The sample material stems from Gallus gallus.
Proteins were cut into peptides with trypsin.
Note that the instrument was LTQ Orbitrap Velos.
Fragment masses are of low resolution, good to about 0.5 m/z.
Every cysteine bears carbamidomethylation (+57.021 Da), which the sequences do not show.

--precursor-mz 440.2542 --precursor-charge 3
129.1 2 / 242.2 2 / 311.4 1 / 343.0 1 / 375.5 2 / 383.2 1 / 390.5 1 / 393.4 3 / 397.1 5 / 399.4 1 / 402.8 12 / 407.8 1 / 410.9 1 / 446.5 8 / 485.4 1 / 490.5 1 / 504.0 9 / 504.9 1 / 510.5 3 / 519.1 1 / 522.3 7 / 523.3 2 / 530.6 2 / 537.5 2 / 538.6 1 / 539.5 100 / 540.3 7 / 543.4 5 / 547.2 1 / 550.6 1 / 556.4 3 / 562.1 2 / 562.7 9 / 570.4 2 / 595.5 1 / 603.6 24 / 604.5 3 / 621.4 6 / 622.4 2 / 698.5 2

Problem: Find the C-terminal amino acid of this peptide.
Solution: R, arginine.

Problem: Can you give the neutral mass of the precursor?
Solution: M = (m/z − 1.00728) × 3 = 1317.741 Da.

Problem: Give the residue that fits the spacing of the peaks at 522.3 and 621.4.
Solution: Between the peaks lies a gap of 99.1, matching valine (V), for which the residue mass is 99.1.

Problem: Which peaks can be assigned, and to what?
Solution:
y4 522.3
y5 621.4
y6(2+) 375.5
y8(2+) 446.5
y9(2+) 504.0
y10(2+) 539.5
y11(2+) 603.6
y11(3+) 402.8
b2 242.2
y4 isotope 523.3
y5 isotope 622.4

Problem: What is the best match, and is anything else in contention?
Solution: IKADAAKVEAFR [confident, 99%]